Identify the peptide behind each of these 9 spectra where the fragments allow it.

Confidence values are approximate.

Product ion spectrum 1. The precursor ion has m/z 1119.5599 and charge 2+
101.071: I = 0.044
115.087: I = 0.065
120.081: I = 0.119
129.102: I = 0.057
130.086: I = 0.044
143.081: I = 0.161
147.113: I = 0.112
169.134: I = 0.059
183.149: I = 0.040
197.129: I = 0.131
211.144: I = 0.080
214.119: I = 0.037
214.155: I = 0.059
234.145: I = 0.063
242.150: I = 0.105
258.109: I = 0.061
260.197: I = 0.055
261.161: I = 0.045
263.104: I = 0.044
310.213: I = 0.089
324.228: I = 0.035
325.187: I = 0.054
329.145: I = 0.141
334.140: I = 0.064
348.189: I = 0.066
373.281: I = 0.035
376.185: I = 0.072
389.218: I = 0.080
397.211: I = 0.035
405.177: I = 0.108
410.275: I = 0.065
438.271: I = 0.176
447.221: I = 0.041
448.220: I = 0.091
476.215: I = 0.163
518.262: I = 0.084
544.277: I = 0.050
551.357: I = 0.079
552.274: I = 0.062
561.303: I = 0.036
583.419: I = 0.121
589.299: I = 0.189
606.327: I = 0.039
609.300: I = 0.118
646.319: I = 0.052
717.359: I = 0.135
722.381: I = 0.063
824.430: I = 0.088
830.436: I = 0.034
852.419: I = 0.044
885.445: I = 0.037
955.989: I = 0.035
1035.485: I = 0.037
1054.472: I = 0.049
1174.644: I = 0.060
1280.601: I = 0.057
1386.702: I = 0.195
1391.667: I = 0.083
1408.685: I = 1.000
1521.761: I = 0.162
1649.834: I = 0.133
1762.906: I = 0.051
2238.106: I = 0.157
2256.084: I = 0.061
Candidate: no confident match

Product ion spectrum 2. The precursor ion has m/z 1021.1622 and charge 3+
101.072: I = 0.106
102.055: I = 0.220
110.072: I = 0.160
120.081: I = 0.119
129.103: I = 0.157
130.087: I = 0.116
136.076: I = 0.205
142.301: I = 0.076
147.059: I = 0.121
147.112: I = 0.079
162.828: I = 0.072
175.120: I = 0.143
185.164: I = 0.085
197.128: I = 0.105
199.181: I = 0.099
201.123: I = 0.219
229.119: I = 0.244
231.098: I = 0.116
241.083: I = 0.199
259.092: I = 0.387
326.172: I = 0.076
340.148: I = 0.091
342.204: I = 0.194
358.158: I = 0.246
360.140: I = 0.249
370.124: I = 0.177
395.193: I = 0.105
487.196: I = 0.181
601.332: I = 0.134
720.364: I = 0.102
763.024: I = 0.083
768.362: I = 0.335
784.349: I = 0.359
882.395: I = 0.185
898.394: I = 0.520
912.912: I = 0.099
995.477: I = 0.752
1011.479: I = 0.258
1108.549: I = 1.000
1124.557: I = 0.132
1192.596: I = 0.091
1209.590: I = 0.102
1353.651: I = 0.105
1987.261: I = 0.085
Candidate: DLC[+71.0371]LQHDVLTEEELDIILNPYEM[+15.9949]TK
Certainty: 90%
Protein: Aspartate ammonia-lyase (ansB, P26899) | Location: 440-464
Identified fragments:
101.072: I = 0.106 = imm Q
102.055: I = 0.220 = imm E
110.072: I = 0.160 = imm H
120.081: I = 0.119 = unknown
129.103: I = 0.157 = y1-H2O
130.087: I = 0.116 = y1-NH3
136.076: I = 0.205 = imm Y
142.301: I = 0.076 = unknown
147.059: I = 0.121 = unknown
147.112: I = 0.079 = y1
162.828: I = 0.072 = unknown
175.120: I = 0.143 = unknown
185.164: I = 0.085 = unknown
197.128: I = 0.105 = unknown
199.181: I = 0.099 = unknown
201.123: I = 0.219 = a2
229.119: I = 0.244 = b2
231.098: I = 0.116 = internal-TE
241.083: I = 0.199 = internal-EE-H2O
259.092: I = 0.387 = internal-EE
326.172: I = 0.076 = unknown
340.148: I = 0.091 = internal-ELD-H2O
342.204: I = 0.194 = internal-LDI
358.158: I = 0.246 = internal-ELD
360.140: I = 0.249 = internal-TEE
370.124: I = 0.177 = unknown
395.193: I = 0.105 = y3
487.196: I = 0.181 = unknown
601.332: I = 0.134 = unknown
720.364: I = 0.102 = unknown
763.024: I = 0.083 = unknown
768.362: I = 0.335 = unknown
784.349: I = 0.359 = y6
882.395: I = 0.185 = unknown
898.394: I = 0.520 = y7
912.912: I = 0.099 = b15 2+
995.477: I = 0.752 = b8
1011.479: I = 0.258 = y8
1108.549: I = 1.000 = b9
1124.557: I = 0.132 = y9
1192.596: I = 0.091 = unknown
1209.590: I = 0.102 = b10
1353.651: I = 0.105 = unknown
1987.261: I = 0.085 = unknown

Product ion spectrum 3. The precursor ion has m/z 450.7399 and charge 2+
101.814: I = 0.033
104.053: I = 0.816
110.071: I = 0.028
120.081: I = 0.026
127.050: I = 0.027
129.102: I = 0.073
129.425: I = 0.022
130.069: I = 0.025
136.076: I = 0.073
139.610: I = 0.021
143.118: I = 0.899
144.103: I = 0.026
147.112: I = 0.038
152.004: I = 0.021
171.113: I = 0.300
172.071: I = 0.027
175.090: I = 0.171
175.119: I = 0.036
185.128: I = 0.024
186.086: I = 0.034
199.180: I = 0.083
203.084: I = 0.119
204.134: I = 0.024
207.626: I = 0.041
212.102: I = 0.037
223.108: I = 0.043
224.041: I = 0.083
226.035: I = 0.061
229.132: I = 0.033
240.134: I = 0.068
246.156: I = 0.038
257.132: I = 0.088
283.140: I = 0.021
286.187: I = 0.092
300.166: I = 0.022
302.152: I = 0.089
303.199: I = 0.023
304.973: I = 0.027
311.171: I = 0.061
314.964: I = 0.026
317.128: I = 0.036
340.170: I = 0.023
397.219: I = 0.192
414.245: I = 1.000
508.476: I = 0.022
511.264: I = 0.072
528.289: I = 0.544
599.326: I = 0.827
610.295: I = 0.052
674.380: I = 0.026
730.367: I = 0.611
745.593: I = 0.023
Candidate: GLMANPAGR[Methyl]
Certainty: 65%
Identified fragments:
101.814: I = 0.033 = unknown
104.053: I = 0.816 = imm M
110.071: I = 0.028 = unknown
120.081: I = 0.026 = unknown
127.050: I = 0.027 = unknown
129.102: I = 0.073 = unknown
129.425: I = 0.022 = unknown
130.069: I = 0.025 = unknown
136.076: I = 0.073 = unknown
139.610: I = 0.021 = unknown
143.118: I = 0.899 = a2
144.103: I = 0.026 = unknown
147.112: I = 0.038 = unknown
152.004: I = 0.021 = unknown
171.113: I = 0.300 = b2
172.071: I = 0.027 = unknown
175.090: I = 0.171 = internal-MA-CO
175.119: I = 0.036 = unknown
185.128: I = 0.024 = unknown
186.086: I = 0.034 = internal-AN
199.180: I = 0.083 = unknown
203.084: I = 0.119 = internal-MA
204.134: I = 0.024 = unknown
207.626: I = 0.041 = y4 2+
212.102: I = 0.037 = internal-NP
223.108: I = 0.043 = unknown
224.041: I = 0.083 = unknown
226.035: I = 0.061 = unknown
229.132: I = 0.033 = y2-NH3
240.134: I = 0.068 = unknown
246.156: I = 0.038 = y2
257.132: I = 0.088 = unknown
283.140: I = 0.021 = internal-ANP
286.187: I = 0.092 = unknown
300.166: I = 0.022 = y6 2+
302.152: I = 0.089 = b3
303.199: I = 0.023 = unknown
304.973: I = 0.027 = unknown
311.171: I = 0.061 = unknown
314.964: I = 0.026 = unknown
317.128: I = 0.036 = internal-MAN
340.170: I = 0.023 = unknown
397.219: I = 0.192 = y4-NH3
414.245: I = 1.000 = y4
508.476: I = 0.022 = unknown
511.264: I = 0.072 = y5-NH3
528.289: I = 0.544 = y5
599.326: I = 0.827 = y6
610.295: I = 0.052 = unknown
674.380: I = 0.026 = unknown
730.367: I = 0.611 = y7
745.593: I = 0.023 = unknown

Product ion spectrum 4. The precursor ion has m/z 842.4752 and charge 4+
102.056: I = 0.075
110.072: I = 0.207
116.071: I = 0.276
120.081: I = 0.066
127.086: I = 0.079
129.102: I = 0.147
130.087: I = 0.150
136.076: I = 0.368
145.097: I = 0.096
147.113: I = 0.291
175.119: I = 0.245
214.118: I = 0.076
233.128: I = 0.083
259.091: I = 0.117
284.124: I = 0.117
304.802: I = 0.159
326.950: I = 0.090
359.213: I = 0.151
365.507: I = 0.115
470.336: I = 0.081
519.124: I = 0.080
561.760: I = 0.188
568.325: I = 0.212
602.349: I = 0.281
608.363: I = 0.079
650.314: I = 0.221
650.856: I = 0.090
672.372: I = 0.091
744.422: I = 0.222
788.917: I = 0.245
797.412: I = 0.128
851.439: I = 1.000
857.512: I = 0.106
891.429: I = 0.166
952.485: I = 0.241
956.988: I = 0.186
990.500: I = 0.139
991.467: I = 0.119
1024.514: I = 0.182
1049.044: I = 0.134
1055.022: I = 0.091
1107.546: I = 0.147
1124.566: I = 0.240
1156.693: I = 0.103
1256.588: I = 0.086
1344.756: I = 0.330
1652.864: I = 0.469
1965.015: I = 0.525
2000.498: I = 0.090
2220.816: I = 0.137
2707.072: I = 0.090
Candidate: GISTRVEVRSVDPAANPYLALSVLLAAGLDGIK with an M+1 precursor
Certainty: 90%
Modifications: none | Explained intensity: 28% | Bonds covered: 8 of 32 | Protein: Glutamine synthetase (glnA, P12425) | Location: 327-359 | Order not shown by the fragments: G1-N16, P17-Y18, L19-A20, S22-L24, G28-I32
Identified fragments:
102.056: I = 0.075 = imm E
110.072: I = 0.207 = unknown
116.071: I = 0.276 = unknown
120.081: I = 0.066 = unknown
127.086: I = 0.079 = unknown
129.102: I = 0.147 = y1-H2O
130.087: I = 0.150 = y1-NH3
136.076: I = 0.368 = imm Y
145.097: I = 0.096 = unknown
147.113: I = 0.291 = y1
175.119: I = 0.245 = unknown
214.118: I = 0.076 = unknown
233.128: I = 0.083 = unknown
259.091: I = 0.117 = unknown
284.124: I = 0.117 = internal-DPA
304.802: I = 0.159 = unknown
326.950: I = 0.090 = unknown
359.213: I = 0.151 = unknown
365.507: I = 0.115 = unknown
470.336: I = 0.081 = unknown
519.124: I = 0.080 = unknown
561.760: I = 0.188 = unknown
568.325: I = 0.212 = unknown
602.349: I = 0.281 = y6
608.363: I = 0.079 = unknown
650.314: I = 0.221 = unknown
650.856: I = 0.090 = unknown
672.372: I = 0.091 = unknown
744.422: I = 0.222 = y8
788.917: I = 0.245 = unknown
797.412: I = 0.128 = unknown
851.439: I = 1.000 = unknown
857.512: I = 0.106 = y9
891.429: I = 0.166 = unknown
952.485: I = 0.241 = unknown
956.988: I = 0.186 = b18 2+
990.500: I = 0.139 = unknown
991.467: I = 0.119 = unknown
1024.514: I = 0.182 = unknown
1049.044: I = 0.134 = b20 2+
1055.022: I = 0.091 = unknown
1107.546: I = 0.147 = unknown
1124.566: I = 0.240 = unknown
1156.693: I = 0.103 = y12
1256.588: I = 0.086 = unknown
1344.756: I = 0.330 = unknown
1652.864: I = 0.469 = b16
1965.015: I = 0.525 = unknown
2000.498: I = 0.090 = unknown
2220.816: I = 0.137 = unknown
2707.072: I = 0.090 = unknown

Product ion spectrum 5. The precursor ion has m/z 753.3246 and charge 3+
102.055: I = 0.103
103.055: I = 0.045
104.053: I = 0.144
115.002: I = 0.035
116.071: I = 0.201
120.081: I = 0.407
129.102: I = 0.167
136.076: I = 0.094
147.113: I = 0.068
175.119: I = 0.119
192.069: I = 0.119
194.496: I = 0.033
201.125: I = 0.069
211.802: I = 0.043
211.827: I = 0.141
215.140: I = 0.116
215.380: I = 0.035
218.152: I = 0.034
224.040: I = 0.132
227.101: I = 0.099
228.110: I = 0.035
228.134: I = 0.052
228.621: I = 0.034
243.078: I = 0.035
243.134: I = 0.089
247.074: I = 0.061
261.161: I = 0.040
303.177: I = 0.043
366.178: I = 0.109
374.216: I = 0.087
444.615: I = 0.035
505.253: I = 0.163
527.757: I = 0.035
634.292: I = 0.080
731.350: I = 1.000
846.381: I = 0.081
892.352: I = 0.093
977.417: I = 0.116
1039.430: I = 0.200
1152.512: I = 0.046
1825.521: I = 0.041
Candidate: unidentified

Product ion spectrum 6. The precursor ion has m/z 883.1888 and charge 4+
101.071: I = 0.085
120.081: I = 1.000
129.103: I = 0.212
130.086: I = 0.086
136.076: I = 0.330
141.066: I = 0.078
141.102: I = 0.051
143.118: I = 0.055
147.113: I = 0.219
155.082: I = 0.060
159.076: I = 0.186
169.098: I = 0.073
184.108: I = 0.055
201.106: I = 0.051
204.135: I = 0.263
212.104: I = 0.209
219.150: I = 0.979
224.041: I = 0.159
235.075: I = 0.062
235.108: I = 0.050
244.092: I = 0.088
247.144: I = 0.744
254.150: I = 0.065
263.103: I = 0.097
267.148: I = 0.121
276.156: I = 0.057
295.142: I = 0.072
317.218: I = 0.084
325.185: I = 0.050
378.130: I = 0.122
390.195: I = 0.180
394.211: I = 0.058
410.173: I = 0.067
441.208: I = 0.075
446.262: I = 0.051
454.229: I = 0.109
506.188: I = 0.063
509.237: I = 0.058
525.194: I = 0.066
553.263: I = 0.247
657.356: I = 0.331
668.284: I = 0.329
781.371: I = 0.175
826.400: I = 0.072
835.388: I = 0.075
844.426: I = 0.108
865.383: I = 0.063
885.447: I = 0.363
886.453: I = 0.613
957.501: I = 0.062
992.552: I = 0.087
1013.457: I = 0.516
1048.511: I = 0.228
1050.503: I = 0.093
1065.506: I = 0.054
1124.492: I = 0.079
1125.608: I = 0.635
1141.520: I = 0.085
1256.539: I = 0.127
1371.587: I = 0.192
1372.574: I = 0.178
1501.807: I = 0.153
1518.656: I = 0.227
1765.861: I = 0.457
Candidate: TGIDC[+71.0371]LAPALGSVHGPYKGEPN[+0.9840]LGFKEMEEIGK
Certainty: 55%
Identified fragments:
101.071: I = 0.085 = unknown
120.081: I = 1.000 = imm F
129.103: I = 0.212 = y1-H2O
130.086: I = 0.086 = y1-NH3
136.076: I = 0.330 = imm Y
141.066: I = 0.078 = b2-H2O
141.102: I = 0.051 = unknown
143.118: I = 0.055 = unknown
147.113: I = 0.219 = y1
155.082: I = 0.060 = unknown
159.076: I = 0.186 = b2
169.098: I = 0.073 = unknown
184.108: I = 0.055 = unknown
201.106: I = 0.051 = unknown
204.135: I = 0.263 = y2
212.104: I = 0.209 = unknown
219.150: I = 0.979 = unknown
224.041: I = 0.159 = unknown
235.075: I = 0.062 = unknown
235.108: I = 0.050 = unknown
244.092: I = 0.088 = unknown
247.144: I = 0.744 = unknown
254.150: I = 0.065 = b3-H2O
263.103: I = 0.097 = unknown
267.148: I = 0.121 = unknown
276.156: I = 0.057 = unknown
295.142: I = 0.072 = unknown
317.218: I = 0.084 = y3
325.185: I = 0.050 = unknown
378.130: I = 0.122 = unknown
390.195: I = 0.180 = unknown
394.211: I = 0.058 = unknown
410.173: I = 0.067 = unknown
441.208: I = 0.075 = unknown
446.262: I = 0.051 = y4
454.229: I = 0.109 = unknown
506.188: I = 0.063 = unknown
509.237: I = 0.058 = unknown
525.194: I = 0.066 = unknown
553.263: I = 0.247 = unknown
657.356: I = 0.331 = unknown
668.284: I = 0.329 = unknown
781.371: I = 0.175 = unknown
826.400: I = 0.072 = unknown
835.388: I = 0.075 = y7
844.426: I = 0.108 = unknown
865.383: I = 0.063 = unknown
885.447: I = 0.363 = unknown
886.453: I = 0.613 = unknown
957.501: I = 0.062 = unknown
992.552: I = 0.087 = unknown
1013.457: I = 0.516 = unknown
1048.511: I = 0.228 = unknown
1050.503: I = 0.093 = unknown
1065.506: I = 0.054 = unknown
1124.492: I = 0.079 = unknown
1125.608: I = 0.635 = unknown
1141.520: I = 0.085 = unknown
1256.539: I = 0.127 = unknown
1371.587: I = 0.192 = unknown
1372.574: I = 0.178 = unknown
1501.807: I = 0.153 = unknown
1518.656: I = 0.227 = unknown
1765.861: I = 0.457 = unknown

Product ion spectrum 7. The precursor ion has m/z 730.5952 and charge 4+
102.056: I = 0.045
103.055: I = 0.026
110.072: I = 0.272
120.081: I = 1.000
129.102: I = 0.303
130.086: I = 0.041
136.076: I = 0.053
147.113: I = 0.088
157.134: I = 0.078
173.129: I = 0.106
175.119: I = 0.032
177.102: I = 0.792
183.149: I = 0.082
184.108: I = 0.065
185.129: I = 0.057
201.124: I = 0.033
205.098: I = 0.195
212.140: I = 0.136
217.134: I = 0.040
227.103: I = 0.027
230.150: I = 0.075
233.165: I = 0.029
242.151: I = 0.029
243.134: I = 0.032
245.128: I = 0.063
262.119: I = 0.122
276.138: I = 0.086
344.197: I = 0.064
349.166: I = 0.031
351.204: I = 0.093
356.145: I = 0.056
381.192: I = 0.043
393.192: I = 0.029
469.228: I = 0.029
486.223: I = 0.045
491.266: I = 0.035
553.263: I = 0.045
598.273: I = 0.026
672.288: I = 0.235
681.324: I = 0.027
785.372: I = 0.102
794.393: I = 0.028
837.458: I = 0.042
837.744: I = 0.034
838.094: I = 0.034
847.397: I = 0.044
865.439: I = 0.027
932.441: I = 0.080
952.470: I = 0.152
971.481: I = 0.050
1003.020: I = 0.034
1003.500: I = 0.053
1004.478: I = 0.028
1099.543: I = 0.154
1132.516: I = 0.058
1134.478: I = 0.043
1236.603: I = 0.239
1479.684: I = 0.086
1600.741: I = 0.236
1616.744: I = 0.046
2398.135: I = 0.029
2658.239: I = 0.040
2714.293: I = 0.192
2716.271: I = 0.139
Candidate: GFGFIEREN[Deamidated]GDDVFVHFSAIQSDGFK
Certainty: 80%
Could also be: GFGFIER[Deamidated]ENGDDVFVHFSAIQSDGFK, probability 5%
The fragments leave the site open.
Protein: Cold shock protein CspC (cspC, P39158) | Location: 14-39
Identified fragments, taking the likeliest candidate:
102.056: I = 0.045 = imm E
103.055: I = 0.026 = unknown
110.072: I = 0.272 = imm H
120.081: I = 1.000 = imm F
129.102: I = 0.303 = y1-H2O
130.086: I = 0.041 = y1-NH3
136.076: I = 0.053 = unknown
147.113: I = 0.088 = y1
157.134: I = 0.078 = internal-AI-CO
173.129: I = 0.106 = unknown
175.119: I = 0.032 = unknown
177.102: I = 0.792 = a2
183.149: I = 0.082 = unknown
184.108: I = 0.065 = unknown
185.129: I = 0.057 = internal-AI
201.124: I = 0.033 = unknown
205.098: I = 0.195 = b2
212.140: I = 0.136 = unknown
217.134: I = 0.040 = unknown
227.103: I = 0.027 = unknown
230.150: I = 0.075 = unknown
233.165: I = 0.029 = unknown
242.151: I = 0.029 = internal-IQ
243.134: I = 0.032 = internal-IE
245.128: I = 0.063 = unknown
262.119: I = 0.122 = b3
276.138: I = 0.086 = unknown
344.197: I = 0.064 = unknown
349.166: I = 0.031 = unknown
351.204: I = 0.093 = y3
356.145: I = 0.056 = unknown
381.192: I = 0.043 = unknown
393.192: I = 0.029 = unknown
469.228: I = 0.029 = unknown
486.223: I = 0.045 = unknown
491.266: I = 0.035 = unknown
553.263: I = 0.045 = y5
598.273: I = 0.026 = unknown
672.288: I = 0.235 = unknown
681.324: I = 0.027 = y6
785.372: I = 0.102 = unknown
794.393: I = 0.028 = y7
837.458: I = 0.042 = unknown
837.744: I = 0.034 = y22 3+
838.094: I = 0.034 = unknown
847.397: I = 0.044 = unknown
865.439: I = 0.027 = y8
932.441: I = 0.080 = unknown
952.470: I = 0.152 = y9
971.481: I = 0.050 = unknown
1003.020: I = 0.034 = unknown
1003.500: I = 0.053 = unknown
1004.478: I = 0.028 = unknown
1099.543: I = 0.154 = y10
1132.516: I = 0.058 = unknown
1134.478: I = 0.043 = unknown
1236.603: I = 0.239 = y11
1479.684: I = 0.086 = unknown
1600.741: I = 0.236 = unknown
1616.744: I = 0.046 = unknown
2398.135: I = 0.029 = y21
2658.239: I = 0.040 = y23
2714.293: I = 0.192 = unknown
2716.271: I = 0.139 = unknown

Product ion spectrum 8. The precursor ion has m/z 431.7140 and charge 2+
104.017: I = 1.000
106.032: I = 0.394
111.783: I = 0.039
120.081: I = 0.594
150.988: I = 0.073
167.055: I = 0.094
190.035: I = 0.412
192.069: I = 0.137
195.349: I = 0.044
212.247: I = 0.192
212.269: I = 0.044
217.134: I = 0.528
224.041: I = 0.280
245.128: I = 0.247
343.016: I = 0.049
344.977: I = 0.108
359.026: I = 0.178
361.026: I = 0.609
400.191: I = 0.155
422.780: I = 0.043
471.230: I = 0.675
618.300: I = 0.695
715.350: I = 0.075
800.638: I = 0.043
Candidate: FPFAAN[Ammonia-loss]GR
Certainty: 70%
Identified fragments:
104.017: I = 1.000 = unknown
106.032: I = 0.394 = unknown
111.783: I = 0.039 = unknown
120.081: I = 0.594 = imm F
150.988: I = 0.073 = unknown
167.055: I = 0.094 = unknown
190.035: I = 0.412 = unknown
192.069: I = 0.137 = unknown
195.349: I = 0.044 = unknown
212.247: I = 0.192 = unknown
212.269: I = 0.044 = unknown
217.134: I = 0.528 = a2
224.041: I = 0.280 = unknown
245.128: I = 0.247 = b2
343.016: I = 0.049 = unknown
344.977: I = 0.108 = unknown
359.026: I = 0.178 = unknown
361.026: I = 0.609 = unknown
400.191: I = 0.155 = y4
422.780: I = 0.043 = unknown
471.230: I = 0.675 = y5
618.300: I = 0.695 = y6
715.350: I = 0.075 = y7
800.638: I = 0.043 = unknown

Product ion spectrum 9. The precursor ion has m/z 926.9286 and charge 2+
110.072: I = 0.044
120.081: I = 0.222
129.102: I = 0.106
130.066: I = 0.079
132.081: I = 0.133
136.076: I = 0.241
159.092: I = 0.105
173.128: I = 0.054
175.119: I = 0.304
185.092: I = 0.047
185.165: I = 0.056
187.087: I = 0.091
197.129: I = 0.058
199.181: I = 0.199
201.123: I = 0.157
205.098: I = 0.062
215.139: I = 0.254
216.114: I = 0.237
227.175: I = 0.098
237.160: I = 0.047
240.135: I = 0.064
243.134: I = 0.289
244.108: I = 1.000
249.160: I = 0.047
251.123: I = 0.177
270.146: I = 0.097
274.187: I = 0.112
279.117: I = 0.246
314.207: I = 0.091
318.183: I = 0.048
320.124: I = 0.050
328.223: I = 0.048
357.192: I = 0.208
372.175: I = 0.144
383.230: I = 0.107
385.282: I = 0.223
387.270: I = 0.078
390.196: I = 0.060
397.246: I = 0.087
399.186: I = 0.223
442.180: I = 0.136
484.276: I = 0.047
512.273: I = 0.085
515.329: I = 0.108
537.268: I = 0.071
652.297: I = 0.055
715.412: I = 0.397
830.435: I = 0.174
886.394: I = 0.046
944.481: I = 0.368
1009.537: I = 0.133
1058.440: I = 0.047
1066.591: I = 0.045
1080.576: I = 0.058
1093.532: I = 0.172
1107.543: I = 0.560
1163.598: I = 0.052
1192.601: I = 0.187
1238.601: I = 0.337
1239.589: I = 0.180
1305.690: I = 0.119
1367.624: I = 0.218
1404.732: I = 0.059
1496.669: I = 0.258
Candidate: GWLEEMYNDGE[Methyl]QLVR
Certainty: 85%
Modifications: methylation on E11 | Precursor mass error: -1.9 ppm | Explained intensity: 52% | Bonds covered: 11 of 14 | Protein: Sporulation-control protein spo0M (spo0M, P71088) | Location: 217-231 | Order not shown by the fragments: G1-W2, E5-M6, G10-E11
Identified fragments:
110.072: I = 0.044 = unknown
120.081: I = 0.222 = unknown
129.102: I = 0.106 = unknown
130.066: I = 0.079 = unknown
132.081: I = 0.133 = unknown
136.076: I = 0.241 = imm Y
159.092: I = 0.105 = imm W
173.128: I = 0.054 = unknown
175.119: I = 0.304 = y1
185.092: I = 0.047 = unknown
185.165: I = 0.056 = unknown
187.087: I = 0.091 = unknown
197.129: I = 0.058 = unknown
199.181: I = 0.199 = unknown
201.123: I = 0.157 = unknown
205.098: I = 0.062 = unknown
215.139: I = 0.254 = internal-LE-CO
216.114: I = 0.237 = a2
227.175: I = 0.098 = unknown
237.160: I = 0.047 = unknown
240.135: I = 0.064 = unknown
243.134: I = 0.289 = internal-LE
244.108: I = 1.000 = b2
249.160: I = 0.047 = unknown
251.123: I = 0.177 = unknown
270.146: I = 0.097 = unknown
274.187: I = 0.112 = y2
279.117: I = 0.246 = unknown
314.207: I = 0.091 = unknown
318.183: I = 0.048 = unknown
320.124: I = 0.050 = unknown
328.223: I = 0.048 = unknown
357.192: I = 0.208 = b3
372.175: I = 0.144 = internal-LEE
383.230: I = 0.107 = unknown
385.282: I = 0.223 = unknown
387.270: I = 0.078 = y3
390.196: I = 0.060 = unknown
397.246: I = 0.087 = unknown
399.186: I = 0.223 = unknown
442.180: I = 0.136 = unknown
484.276: I = 0.047 = internal-E[Methyl]QLV
512.273: I = 0.085 = unknown
515.329: I = 0.108 = y4
537.268: I = 0.071 = unknown
652.297: I = 0.055 = unknown
715.412: I = 0.397 = y6
830.435: I = 0.174 = y7
886.394: I = 0.046 = unknown
944.481: I = 0.368 = y8
1009.537: I = 0.133 = unknown
1058.440: I = 0.047 = unknown
1066.591: I = 0.045 = unknown
1080.576: I = 0.058 = unknown
1093.532: I = 0.172 = unknown
1107.543: I = 0.560 = y9
1163.598: I = 0.052 = unknown
1192.601: I = 0.187 = unknown
1238.601: I = 0.337 = unknown
1239.589: I = 0.180 = unknown
1305.690: I = 0.119 = unknown
1367.624: I = 0.218 = y11
1404.732: I = 0.059 = unknown
1496.669: I = 0.258 = y12

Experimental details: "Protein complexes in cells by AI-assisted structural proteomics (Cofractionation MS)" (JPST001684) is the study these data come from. The sample is from Bacillus subtilis subsp. subtilis str. 168. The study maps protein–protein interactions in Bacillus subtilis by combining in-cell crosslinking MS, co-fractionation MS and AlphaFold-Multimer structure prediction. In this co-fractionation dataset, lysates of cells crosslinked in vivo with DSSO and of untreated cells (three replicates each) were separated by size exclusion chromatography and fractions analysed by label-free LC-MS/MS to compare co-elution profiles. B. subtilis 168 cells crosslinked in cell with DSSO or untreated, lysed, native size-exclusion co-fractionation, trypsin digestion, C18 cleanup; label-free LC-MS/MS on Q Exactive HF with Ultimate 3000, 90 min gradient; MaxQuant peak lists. The peptides come from proteins digested with trypsin.